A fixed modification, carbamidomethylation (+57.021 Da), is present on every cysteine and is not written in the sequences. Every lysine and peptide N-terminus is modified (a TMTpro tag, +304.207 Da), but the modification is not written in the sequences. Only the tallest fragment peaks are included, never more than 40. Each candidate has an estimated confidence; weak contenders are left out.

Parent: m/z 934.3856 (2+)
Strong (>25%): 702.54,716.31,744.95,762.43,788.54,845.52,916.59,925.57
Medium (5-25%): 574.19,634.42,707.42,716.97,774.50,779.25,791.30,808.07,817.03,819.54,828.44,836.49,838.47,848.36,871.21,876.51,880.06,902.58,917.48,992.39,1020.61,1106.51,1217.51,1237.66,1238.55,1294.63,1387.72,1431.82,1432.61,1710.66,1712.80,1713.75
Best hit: GSGQQGGGSGCGHGSGGC [0.99]
Theoretical neutral mass: 1866.7658 Da
Mass error: -4.9 ppm
Cleavages seen: 12 of 17
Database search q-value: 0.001
From protein: Late cornified envelope protein 3D (LCE3D, Q9BYE3)
Residues whose order the peaks leave open: G1-Q4, G8-S9, G14-S15
Explained peaks: {"925.57": "parent-H2O 2+", "916.59": "b8-NH3", "744.95": "b14 2+ or y17-H2O 2+", "716.31": "b13 2+", "845.52": "b17 2+", "788.54": "b15 2+", "762.43": "b5", "1020.61": "b9", "1294.63": "b12", "817.03": "b16 2+", "848.36": "y9", "1431.82": "b13", "992.39": "y11", "791.30": "y8", "1237.66": "b11", "876.51": "b7", "1238.55": "b11 M+1", "1106.51": "y13", "917.48": "b8-NH3 M+1", "819.54": "b6", "1217.51": "y14-NH3", "574.19": "y6", "634.42": "b4"}

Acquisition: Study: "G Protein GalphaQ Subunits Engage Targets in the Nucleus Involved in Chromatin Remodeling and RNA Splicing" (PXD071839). Sample source (organism): Homo sapiens. The sample: strain: HEK293A; material: cells; extract: streptavidin pulldown of biotinylated proteins; multiplexed conditions: Galphaq(Q209L)-TurboID, Galphaq(wild type)-TurboID, TurboID-CaaX control. Protease used: trypsin. Run on Orbitrap Fusion, fragmented with CID. Expect fragment mass errors of up to 0.5 m/z.